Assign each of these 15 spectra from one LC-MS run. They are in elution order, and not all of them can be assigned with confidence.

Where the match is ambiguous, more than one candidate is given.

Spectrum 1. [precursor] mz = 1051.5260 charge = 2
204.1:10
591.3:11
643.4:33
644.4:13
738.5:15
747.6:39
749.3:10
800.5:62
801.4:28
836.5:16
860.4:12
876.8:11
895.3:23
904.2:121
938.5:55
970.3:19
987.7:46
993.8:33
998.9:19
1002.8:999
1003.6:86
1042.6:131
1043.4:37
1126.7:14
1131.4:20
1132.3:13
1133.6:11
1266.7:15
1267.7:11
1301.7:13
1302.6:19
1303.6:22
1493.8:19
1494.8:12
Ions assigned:
904.2	y18++
938.5	y19-H3PO4++
738.5	b7-H3PO4
643.4	b13-H3PO4++
1493.8	b14-H2O
747.6	b14-H2O++
1002.8	prec-H3PO4++
1042.6	prec-H2O++
Leading candidate: KS[Phospho]PSRLSPAQGPPQAQSSAK, likely
Precursor neutral mass: 2101.037 Da

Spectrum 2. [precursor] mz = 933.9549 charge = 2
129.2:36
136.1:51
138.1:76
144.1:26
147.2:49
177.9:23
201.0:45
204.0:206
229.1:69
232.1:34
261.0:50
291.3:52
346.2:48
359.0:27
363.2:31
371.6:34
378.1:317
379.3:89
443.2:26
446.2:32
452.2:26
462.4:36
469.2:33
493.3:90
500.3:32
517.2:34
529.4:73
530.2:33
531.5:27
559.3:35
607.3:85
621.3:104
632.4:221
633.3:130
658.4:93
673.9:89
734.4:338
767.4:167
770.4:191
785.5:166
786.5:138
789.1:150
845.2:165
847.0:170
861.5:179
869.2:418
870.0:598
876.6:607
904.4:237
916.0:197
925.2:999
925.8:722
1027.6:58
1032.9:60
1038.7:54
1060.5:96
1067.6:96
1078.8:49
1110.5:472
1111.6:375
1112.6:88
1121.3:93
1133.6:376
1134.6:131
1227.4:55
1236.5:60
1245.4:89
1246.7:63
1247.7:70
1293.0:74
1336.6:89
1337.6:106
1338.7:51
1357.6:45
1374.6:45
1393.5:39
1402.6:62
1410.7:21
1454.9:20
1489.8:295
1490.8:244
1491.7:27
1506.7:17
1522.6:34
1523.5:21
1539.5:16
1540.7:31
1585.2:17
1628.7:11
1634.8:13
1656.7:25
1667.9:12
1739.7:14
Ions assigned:
147.2	y1 +K
291.3	y3 +GS
378.1	y4 +S
493.3	y5 +N[Deamidated]
607.3	y6 +N
1133.6	y12
1402.6	y14 +RL
770.4	y15++ +H
876.6	y17++ +LV
229.1	b2 +DL
621.3	b5 +VHR
734.4	b6 +L
1374.6	b13
1489.8	b14 +N[Deamidated]
789.1	b15++ +S
129.2	y1-H2O
904.4	y9-H2O
1522.6	y15-NH3
1357.6	b13-NH3
201.0	a2
925.2	prec-H2O++
925.8	prec-NH3++
379.3	y4 13C
1134.6	y12 13C
1490.8	b14 13C
1523.5	y15-NH3 13C
Leading candidate: DLVHRLPGGNNSNN[Deamidated]SGSK, very likely
Precursor neutral mass: 1865.895 Da

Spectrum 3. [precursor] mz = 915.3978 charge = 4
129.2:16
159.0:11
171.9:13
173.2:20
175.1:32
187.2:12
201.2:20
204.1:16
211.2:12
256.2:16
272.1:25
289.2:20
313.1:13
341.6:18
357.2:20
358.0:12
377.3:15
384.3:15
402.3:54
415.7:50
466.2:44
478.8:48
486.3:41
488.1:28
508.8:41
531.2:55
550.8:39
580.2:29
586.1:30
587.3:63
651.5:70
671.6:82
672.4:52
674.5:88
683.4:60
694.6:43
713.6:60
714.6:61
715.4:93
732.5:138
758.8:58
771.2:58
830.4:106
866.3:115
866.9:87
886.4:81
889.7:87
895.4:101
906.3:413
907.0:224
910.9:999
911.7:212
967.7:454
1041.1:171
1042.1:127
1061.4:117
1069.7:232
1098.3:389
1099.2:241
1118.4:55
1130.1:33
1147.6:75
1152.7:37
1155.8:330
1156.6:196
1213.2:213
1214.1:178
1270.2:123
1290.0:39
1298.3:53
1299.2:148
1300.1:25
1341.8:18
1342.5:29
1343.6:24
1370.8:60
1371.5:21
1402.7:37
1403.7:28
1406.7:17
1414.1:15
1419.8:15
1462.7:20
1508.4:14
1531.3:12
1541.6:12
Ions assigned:
175.1	y1 +R
466.2	y4 +GPH
402.3	y7++ +SHL
1402.7	y12
967.7	y16++
1041.1	y17++ +F
1069.7	y18++ +G
1098.3	y19++ +G
1155.8	y20++ +D
1213.2	y21++ +D
1270.2	y22++ +N
866.3	y23+++ +G
895.4	y24+++ +S
1370.8	y25++ +G
201.2	b2 +AE
357.2	b3 +R
486.3	b4 +E
587.3	b5 +T
715.4	b6 +Q
830.4	b7 +D
415.7	b7++
1061.4	b10 +SGS
531.2	b10++
1118.4	b11 +G
674.5	b13++ +ND
906.3	b18++
173.2	a2
1403.7	y12 13C
Leading candidate: AERETQDSGSGNDDGGFSEEWEAQRDSHLGPHR selected as M+2, near certain
Precursor neutral mass: 3657.562 Da (M+2 peak)

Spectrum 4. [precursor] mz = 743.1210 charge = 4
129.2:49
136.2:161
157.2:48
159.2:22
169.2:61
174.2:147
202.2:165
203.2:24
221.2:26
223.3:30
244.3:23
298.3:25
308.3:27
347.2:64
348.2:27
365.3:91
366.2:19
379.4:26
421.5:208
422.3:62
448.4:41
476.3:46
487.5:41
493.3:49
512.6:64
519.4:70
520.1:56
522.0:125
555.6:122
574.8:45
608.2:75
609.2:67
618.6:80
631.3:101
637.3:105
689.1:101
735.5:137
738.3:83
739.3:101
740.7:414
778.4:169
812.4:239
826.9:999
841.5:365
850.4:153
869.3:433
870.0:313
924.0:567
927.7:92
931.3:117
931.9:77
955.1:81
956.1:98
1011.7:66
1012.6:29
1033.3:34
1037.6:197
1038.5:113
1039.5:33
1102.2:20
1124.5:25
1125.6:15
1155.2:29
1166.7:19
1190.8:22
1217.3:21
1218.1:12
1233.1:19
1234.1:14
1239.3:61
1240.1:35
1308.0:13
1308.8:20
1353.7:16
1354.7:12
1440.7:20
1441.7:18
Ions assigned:
487.5	y4
244.3	y4++
841.5	y7 +PQE
421.5	y7++
1037.6	y9 +PV
519.4	y9++
1166.7	y10 +Q[Deamidated]
1033.3	y18++
689.1	y18+++
1155.2	y20++ +ED
1190.8	y21++ +A
1239.3	y22++ +P
826.9	y22+++
850.4	y23+++ +A
869.3	y24+++ +G
202.2	b2 +NS
365.3	b3 +Y
493.3	b5 +GA
129.2	y1-H2O
347.2	b3-H2O
476.3	b5-NH3
174.2	a2
136.2	imm Y
366.2	b3 13C
1038.5	y9 13C
Leading candidate: NSYGAPAEDIKQNQVSTQ[Deamidated]PVPQEPSRK, toss-up; NSYGAPAEDIKQN[Deamidated]QVSTQPVPQEPSRK, long shot; NSYGAPAEDIKQNQ[Deamidated]VSTQPVPQEPSRK, long shot; NSYGAPAEDIKQ[Deamidated]NQVSTQPVPQEPSRK, long shot
Same sequence; the site is what is uncertain.
Precursor neutral mass: 2968.455 Da

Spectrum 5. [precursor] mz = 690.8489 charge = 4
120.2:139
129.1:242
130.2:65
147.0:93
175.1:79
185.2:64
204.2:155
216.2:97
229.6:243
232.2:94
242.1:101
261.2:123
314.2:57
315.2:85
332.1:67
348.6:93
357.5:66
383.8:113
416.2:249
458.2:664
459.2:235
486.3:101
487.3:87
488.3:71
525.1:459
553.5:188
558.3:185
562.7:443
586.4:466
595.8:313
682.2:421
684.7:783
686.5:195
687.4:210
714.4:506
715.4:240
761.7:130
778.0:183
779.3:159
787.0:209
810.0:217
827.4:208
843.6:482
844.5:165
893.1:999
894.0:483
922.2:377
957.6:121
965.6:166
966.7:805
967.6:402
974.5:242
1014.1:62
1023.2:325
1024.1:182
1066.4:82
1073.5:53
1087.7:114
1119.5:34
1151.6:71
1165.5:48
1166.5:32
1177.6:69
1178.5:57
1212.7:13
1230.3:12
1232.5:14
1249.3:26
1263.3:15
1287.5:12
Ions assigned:
175.1	y1 +R
232.2	y2 +G
458.2	y4 +PE
229.6	y4++
586.4	y5 +Q
714.4	y6 +Q
827.4	y7 +L
974.5	y8 +F
1073.5	y9 +V
1119.5	b10
787.0	b14++
525.1	b14+++
843.6	b15++ +L
562.7	b15+++
893.1	b16++ +V
595.8	b16+++
966.7	b17++ +F
1023.2	b18++ +L
778.0	b14-H2O++
1014.1	b18-H2O++
120.2	imm F
459.2	y4 13C
715.4	y6 13C
Leading candidate: HQQKDPGLSQSHNDLVFLQQPEGR selected as M+2, near certain
Precursor neutral mass: 2759.366 Da (M+2 peak)

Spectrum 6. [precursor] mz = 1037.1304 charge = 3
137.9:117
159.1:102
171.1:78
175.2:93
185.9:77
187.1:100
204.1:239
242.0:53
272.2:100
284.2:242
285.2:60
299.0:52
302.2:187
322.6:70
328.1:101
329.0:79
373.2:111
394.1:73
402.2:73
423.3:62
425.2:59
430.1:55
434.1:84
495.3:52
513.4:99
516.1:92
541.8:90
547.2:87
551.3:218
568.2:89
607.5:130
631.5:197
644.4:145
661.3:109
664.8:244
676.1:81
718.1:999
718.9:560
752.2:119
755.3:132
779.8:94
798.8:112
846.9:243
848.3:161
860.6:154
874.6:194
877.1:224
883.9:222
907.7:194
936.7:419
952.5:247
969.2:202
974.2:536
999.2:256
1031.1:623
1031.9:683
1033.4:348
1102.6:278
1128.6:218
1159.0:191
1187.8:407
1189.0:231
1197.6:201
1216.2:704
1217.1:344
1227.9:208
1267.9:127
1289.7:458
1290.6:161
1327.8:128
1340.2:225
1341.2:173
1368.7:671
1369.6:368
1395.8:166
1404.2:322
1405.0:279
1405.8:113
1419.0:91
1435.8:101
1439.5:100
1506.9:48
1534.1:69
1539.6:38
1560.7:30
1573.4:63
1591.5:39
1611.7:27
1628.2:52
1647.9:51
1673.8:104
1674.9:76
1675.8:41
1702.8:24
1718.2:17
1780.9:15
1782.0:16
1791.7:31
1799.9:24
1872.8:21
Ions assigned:
175.2	y1 +R
779.8	y12++
848.3	y13++ +H
952.5	y15++ +HA
1102.6	y18++ +QGD
1159.0	y19++ +L
1187.8	y20++ +G
1216.2	y21++ +G
1289.7	y22++ +F
1340.2	y23++ +T
1368.7	y24++ +G
1404.2	y25++ +A
936.7	y25+++
974.2	y26+++ +L
302.2	b3 +STL
373.2	b4 +A
187.1	b4++
430.1	b5 +G
1033.4	b11
171.1	b2-H2O
284.2	b3-H2O
513.4	b6-H2O
402.2	a5
883.9	y14++ or b25+++
1031.1	prec-H2O+++
Leading candidate: STLAGTFGGLQGDHAHEMENSEDTYERR selected as M+1, near certain
Precursor neutral mass: 3108.369 Da (M+1 peak)

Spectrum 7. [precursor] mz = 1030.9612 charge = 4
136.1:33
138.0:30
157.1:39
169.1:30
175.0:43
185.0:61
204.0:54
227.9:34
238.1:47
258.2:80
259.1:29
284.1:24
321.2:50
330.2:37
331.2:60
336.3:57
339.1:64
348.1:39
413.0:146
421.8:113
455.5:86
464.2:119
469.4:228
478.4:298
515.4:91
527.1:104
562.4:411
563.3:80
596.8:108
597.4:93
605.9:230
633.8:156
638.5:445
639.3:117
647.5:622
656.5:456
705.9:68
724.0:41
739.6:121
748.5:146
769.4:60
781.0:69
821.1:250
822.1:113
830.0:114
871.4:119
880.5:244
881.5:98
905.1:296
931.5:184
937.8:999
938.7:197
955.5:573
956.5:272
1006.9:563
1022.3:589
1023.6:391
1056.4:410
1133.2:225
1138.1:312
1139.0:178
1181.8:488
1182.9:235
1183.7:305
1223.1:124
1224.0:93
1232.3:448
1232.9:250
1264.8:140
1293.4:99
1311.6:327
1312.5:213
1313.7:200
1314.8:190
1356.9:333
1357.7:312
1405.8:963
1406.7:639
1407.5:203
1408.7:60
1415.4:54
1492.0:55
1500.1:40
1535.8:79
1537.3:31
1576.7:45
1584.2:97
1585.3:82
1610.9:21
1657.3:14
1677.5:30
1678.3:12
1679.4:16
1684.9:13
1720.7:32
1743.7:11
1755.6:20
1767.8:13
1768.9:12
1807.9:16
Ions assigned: nothing assigned
Leading candidate: unknown
Precursor neutral mass: 4119.816 Da

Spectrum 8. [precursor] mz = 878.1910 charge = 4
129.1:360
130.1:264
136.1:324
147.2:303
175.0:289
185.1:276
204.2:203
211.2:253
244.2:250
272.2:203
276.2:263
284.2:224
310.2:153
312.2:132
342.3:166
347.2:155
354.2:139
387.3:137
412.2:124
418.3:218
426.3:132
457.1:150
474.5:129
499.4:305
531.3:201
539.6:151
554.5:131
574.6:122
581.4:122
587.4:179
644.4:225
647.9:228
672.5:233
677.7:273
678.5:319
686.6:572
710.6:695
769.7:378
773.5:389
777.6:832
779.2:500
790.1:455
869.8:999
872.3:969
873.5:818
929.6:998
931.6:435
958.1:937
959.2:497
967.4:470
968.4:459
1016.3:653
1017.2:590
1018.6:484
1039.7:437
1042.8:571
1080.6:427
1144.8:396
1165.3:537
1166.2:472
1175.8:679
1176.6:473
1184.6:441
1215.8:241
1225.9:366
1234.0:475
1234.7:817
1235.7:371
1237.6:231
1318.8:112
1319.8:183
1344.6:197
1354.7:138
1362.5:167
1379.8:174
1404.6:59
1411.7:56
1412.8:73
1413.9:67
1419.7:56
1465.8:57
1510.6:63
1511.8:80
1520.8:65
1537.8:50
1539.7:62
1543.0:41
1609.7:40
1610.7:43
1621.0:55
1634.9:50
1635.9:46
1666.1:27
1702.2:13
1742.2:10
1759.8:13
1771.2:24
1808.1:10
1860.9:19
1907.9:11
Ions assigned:
175.0	y1 +R
686.6	y6
773.5	y7 +S
387.3	y7++
872.3	y8 +V
929.6	y9 +G
1042.8	y10 +I
672.5	y13++ +DSV
418.3	b8++
1379.8	b14
1537.8	b16 +AS
769.7	b16++
1666.1	b17 +Q
1184.6	b23++
1234.0	b24++ +V
1520.8	b16-NH3
1175.8	b23-H2O++
Leading candidate: KSQMSADSGVSLTSASQRTDQDSVIGVSPAVMIR selected as M+1, very likely
Precursor neutral mass: 3508.735 Da (M+1 peak)

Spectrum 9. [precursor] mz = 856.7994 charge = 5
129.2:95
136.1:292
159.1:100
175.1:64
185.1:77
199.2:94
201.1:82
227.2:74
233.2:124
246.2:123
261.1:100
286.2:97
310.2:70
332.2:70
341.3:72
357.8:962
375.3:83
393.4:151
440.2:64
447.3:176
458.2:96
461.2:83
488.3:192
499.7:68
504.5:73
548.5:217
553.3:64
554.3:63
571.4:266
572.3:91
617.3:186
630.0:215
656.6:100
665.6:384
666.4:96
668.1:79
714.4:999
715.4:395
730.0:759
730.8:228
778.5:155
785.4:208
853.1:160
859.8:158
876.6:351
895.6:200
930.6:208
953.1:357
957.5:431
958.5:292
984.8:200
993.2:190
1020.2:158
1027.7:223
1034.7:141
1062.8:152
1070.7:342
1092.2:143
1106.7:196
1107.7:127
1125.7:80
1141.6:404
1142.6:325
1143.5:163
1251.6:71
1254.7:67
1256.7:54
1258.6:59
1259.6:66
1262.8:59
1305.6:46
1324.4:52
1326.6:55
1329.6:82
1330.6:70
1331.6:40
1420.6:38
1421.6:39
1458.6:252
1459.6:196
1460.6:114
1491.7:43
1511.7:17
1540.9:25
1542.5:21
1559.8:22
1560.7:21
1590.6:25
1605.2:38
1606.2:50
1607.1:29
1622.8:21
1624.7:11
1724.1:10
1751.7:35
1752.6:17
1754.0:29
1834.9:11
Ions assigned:
175.1	y1 +R
246.2	y2 +A
375.3	y3 +E
488.3	y4 +L
617.3	y5 +E
714.4	y6 +P
357.8	y6++
785.4	y7 +A
393.4	y7++
957.5	y9 +GD
1491.7	y13
993.2	y17++
1106.7	y20++ +GGL
261.1	b2 +LF
548.5	b9++
1258.6	b10 +Y
630.0	b10++
1329.6	b11 +A
665.6	b11++
1458.6	b12 +E
730.0	b12++
778.5	b13++ +P
895.6	b15++ +YA
953.1	b16++ +D
1034.7	b17++ +Y
1540.9	b26++
1027.7	b26+++
1605.2	b27++ +E
233.2	a2
1070.7	y10 or b27+++
853.1	prec-H2O^5
136.1	imm Y
715.4	y6 13C
958.5	y9 13C
1330.6	b11 13C
1459.6	b12 13C
Leading candidate: LFHRAEDEPYAEPYADYGGLQEHVYEEIGDAPELEAR selected as M+1, near certain
Precursor neutral mass: 4278.961 Da (M+1 peak)

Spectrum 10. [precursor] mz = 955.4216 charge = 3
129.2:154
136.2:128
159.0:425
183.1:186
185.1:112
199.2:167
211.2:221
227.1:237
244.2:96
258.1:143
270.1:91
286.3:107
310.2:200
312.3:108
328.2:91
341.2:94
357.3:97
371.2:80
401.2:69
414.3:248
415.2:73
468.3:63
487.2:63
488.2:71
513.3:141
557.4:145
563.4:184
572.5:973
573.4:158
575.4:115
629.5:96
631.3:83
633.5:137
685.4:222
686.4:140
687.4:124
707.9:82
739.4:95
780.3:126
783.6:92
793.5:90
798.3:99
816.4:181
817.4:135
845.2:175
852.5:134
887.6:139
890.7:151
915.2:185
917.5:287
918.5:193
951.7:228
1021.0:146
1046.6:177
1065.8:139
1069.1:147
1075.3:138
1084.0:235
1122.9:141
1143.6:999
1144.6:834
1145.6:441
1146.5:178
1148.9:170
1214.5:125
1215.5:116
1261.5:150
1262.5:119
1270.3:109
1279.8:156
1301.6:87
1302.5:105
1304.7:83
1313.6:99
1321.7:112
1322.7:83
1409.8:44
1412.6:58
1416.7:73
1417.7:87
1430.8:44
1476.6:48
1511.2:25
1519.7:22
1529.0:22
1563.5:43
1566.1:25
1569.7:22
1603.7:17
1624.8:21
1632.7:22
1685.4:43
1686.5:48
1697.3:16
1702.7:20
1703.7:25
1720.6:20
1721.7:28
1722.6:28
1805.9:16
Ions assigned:
357.3	y3 +PLK
414.3	y4 +G
513.3	y5 +V
685.4	y7 +GD
816.4	y8 +M
917.5	y9 +T
1046.6	y10 +E
1143.6	y11 +P
572.5	y11++
1214.5	y12 +A
1301.6	y13 +S
1416.7	y14 +D
286.3	b2 +WV
401.2	b3 +D
488.2	b4 +S
575.4	b5 +S
1261.5	b12
1720.6	b16
1302.5	b25++
129.2	y1-H2O
1632.7	b15-NH3
1702.7	b16-H2O
1703.7	b16-NH3
258.1	a2
159.0	imm W
415.2	y4 13C
918.5	y9 13C
1144.6	y11 13C
1215.5	y12 13C
1262.5	b12 13C
Leading candidate: WVDSSPENSGSDWDSAPETMGDVGPLK selected as M+1, near certain
Precursor neutral mass: 2863.243 Da (M+1 peak)

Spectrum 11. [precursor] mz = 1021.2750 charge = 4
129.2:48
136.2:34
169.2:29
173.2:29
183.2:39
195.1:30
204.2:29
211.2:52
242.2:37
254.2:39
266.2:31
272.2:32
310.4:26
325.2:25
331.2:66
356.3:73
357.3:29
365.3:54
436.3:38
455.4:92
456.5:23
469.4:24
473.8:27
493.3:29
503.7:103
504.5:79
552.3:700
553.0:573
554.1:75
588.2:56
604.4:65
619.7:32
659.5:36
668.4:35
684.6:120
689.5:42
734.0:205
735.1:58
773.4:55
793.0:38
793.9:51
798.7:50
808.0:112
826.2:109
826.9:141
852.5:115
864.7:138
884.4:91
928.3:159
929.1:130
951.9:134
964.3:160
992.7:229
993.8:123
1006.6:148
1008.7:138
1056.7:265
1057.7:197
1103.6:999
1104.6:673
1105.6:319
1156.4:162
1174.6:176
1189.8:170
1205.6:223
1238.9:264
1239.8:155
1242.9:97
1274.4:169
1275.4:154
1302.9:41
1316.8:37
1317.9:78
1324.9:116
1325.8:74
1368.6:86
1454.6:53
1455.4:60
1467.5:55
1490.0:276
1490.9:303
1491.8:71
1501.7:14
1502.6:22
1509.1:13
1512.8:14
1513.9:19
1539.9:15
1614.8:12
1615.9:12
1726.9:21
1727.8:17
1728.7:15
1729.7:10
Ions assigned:
331.2	y3 +PSK
455.4	y9++
1006.6	y10 +P
503.7	y10++
1103.6	y11 +P
552.3	y11++
1174.6	y12 +A
1242.9	y36+++
1467.5	b13
1614.8	b14 +F
808.0	b14++
864.7	b15++ +L
1189.8	b21++
1324.9	b24++ +VAT
1490.0	b28++
928.3	y20-H2O++ or b16++
1368.6	b12 or b25++
1104.6	y11 13C
1615.9	b14 13C
Leading candidate: RQ[Deamidated]AFTPSSTMMEVFLQEKPPAVATSTAAPPPPSSPLPSK, toss-up; RQAFTPSSTMMEVFLQEKPPAVATSTAAPPPPSSPLPSK selected as M+1, long shot; RQAFTPSSTMMEVFLQ[Deamidated]EKPPAVATSTAAPPPPSSPLPSK, long shot
Precursor neutral mass: 4081.071 Da

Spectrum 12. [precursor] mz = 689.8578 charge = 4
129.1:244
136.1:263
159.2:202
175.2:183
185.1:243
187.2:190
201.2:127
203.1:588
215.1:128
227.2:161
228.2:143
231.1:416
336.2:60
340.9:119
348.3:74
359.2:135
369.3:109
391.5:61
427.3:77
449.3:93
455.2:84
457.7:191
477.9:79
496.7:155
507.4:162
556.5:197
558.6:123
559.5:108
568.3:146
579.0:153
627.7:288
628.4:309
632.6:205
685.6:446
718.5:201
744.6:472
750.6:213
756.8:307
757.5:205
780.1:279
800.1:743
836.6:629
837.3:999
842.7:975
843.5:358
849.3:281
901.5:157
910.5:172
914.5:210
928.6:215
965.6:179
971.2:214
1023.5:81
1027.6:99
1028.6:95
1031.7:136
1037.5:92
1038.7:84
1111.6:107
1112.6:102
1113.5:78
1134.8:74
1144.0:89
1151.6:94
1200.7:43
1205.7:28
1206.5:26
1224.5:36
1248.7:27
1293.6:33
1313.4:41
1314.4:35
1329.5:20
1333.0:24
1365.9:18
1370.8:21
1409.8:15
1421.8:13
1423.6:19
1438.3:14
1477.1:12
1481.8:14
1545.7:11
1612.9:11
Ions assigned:
175.2	y1 +R
336.2	y5++
914.5	y7 +WG
579.0	y9++ +NK
1370.8	y11 +DV
750.6	y12++ +E
1612.9	y13 +L
971.2	y16++ +AKE
1027.6	y17++ +L
718.5	y18+++ +V
1134.8	y19++ +D
756.8	y19+++
842.7	y21+++ +QE
231.1	b2 +TE
359.2	b3 +Q
836.6	y21-H2O+++
203.1	a2
457.7	y11+++ or y7++
628.4	y10++ or b11++
800.1	y20+++ or b14++
159.2	imm W
Leading candidate: TEQEDVLAKELEDVNKWGLHVFR selected as M+1, near certain
Precursor neutral mass: 2755.402 Da (M+1 peak)

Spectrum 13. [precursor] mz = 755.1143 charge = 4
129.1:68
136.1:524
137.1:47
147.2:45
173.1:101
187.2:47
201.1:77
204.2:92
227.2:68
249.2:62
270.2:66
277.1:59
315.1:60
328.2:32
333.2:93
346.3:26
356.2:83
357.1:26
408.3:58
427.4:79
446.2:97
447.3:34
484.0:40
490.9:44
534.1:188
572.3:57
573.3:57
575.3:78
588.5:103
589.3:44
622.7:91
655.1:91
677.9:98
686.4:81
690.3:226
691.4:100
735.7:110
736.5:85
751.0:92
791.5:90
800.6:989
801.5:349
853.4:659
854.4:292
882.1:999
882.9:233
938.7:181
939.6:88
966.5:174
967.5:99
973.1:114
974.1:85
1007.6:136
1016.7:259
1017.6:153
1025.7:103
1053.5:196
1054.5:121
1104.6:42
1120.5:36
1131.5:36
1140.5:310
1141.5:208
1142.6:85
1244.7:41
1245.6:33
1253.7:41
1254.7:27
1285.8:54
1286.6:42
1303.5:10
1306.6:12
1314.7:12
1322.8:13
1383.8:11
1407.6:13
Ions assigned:
147.2	y1 +K
204.2	y2 +G
333.2	y3 +E
446.2	y4 +I
575.3	y5 +E
690.3	y6 +D
853.4	y7 +Y
427.4	y7++
966.5	y8 +I
1053.5	y9 +S
1140.5	y10 +S
1253.7	y11 +L
572.3	b5
686.4	b6 +N
1131.5	b10
1244.7	b11 +L
622.7	b11++
735.7	b13++ +PE
800.6	b14++ +E
534.1	b14+++
882.1	b15++ +Y
588.5	b15+++
938.7	b16++ +L
655.1	b17+++ +S
1025.7	b18++ +S
1285.8	b22++
129.1	y1-H2O
187.2	y2-NH3
315.1	y3-H2O
791.5	b14-H2O++
973.1	b17-H2O++
1016.7	b18-H2O++
136.1	imm Y
447.3	y4 13C
691.4	y6 13C
854.4	y7 13C
967.5	y8 13C
1054.5	y9 13C
1141.5	y10 13C
1245.6	b11 13C
1254.7	y11 13C
Leading candidate: MNRGINDSKDLPEEYLSSIYDEIEGK selected as M+2, near certain
Precursor neutral mass: 3016.428 Da (M+2 peak)

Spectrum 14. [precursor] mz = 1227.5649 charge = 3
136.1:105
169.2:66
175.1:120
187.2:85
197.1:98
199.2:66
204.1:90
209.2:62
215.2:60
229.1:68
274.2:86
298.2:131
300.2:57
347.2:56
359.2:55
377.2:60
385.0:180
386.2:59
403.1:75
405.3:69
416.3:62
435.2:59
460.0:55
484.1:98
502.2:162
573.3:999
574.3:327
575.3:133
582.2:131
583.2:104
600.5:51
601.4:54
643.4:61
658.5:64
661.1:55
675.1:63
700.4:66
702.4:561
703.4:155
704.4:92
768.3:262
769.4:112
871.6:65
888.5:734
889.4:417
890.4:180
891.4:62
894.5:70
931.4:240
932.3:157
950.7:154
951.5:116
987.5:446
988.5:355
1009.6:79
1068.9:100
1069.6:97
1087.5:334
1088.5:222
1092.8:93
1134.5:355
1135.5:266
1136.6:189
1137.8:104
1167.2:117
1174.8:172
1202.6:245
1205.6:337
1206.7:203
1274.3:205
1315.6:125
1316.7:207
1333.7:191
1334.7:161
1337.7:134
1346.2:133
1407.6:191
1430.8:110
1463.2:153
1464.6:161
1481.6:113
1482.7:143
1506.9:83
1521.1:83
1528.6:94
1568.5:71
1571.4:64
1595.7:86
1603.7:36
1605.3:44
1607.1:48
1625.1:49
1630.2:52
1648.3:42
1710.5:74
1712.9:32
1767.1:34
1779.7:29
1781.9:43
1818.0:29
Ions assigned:
175.1	y1 +R
274.2	y2 +V
405.3	y3 +M
573.3	y5 +PA
702.4	y6 +E
888.5	y7 +W
987.5	y8 +V
1134.5	y9 +F
1205.6	y10 +A
1334.7	y11 +Q[Deamidated]
1481.6	y12 +F
1595.7	y13 +N
1781.9	y15 +AD
209.2	b2 +HA
169.2	b3++ +Q
582.2	b6 +GGM
768.3	b7 +W
931.4	b8 +Y
1087.5	b10 +GV
1202.6	b11 +D
1315.6	b12 +I
658.5	b12++
950.7	b17++
1274.3	b23++
1316.7	y11-H2O
377.2	b4-NH3
136.1	imm Y
574.3	y5 13C
703.4	y6 13C
769.4	b7 13C
889.4	y7 13C
932.3	b8 13C
1088.5	b10 13C
1135.5	y9 13C
1206.7	y10 13C
Leading candidate: HAQGGMWYGVDINNENIADNFQ[Deamidated]AFVWEPAMVR, toss-up; HAQGGMWYGVDINNENIADN[Deamidated]FQAFVWEPAMVR, long shot; HAQGGMWYGVDIN[Deamidated]NENIADNFQAFVWEPAMVR, long shot
Same sequence; the site is what is uncertain.
Precursor neutral mass: 3679.673 Da

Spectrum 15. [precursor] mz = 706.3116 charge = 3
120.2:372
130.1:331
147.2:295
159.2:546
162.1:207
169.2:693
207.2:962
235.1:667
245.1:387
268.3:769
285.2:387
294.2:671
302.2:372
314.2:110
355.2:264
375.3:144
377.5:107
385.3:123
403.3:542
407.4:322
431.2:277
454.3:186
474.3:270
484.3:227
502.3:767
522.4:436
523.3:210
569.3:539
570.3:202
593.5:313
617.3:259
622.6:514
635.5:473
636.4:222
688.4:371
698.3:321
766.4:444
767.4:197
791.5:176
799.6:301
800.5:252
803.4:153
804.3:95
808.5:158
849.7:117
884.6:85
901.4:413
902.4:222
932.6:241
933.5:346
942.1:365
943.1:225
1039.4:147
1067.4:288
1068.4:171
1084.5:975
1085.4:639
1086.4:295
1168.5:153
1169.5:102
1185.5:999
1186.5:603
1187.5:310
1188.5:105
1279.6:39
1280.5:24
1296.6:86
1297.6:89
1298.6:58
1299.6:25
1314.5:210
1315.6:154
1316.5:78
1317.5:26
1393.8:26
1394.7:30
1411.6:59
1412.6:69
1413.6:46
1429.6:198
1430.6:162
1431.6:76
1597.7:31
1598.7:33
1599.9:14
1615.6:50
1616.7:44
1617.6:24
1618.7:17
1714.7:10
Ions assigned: nothing assigned
Leading candidate: unassigned
Precursor neutral mass: 2115.913 Da

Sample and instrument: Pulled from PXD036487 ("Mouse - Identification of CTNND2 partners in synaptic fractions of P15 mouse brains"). organism=Mus musculus. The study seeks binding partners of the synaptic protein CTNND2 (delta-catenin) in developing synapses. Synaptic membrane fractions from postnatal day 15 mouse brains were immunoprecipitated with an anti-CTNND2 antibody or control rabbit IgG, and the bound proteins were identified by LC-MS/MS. The sample: strain: Swiss; material: brain synaptic membrane fraction; time: postnatal day 15. The peptides result from digestion with trypsin. Measured on Orbitrap Fusion (HCD). The fragment scans are low resolution (about ±0.5 m/z).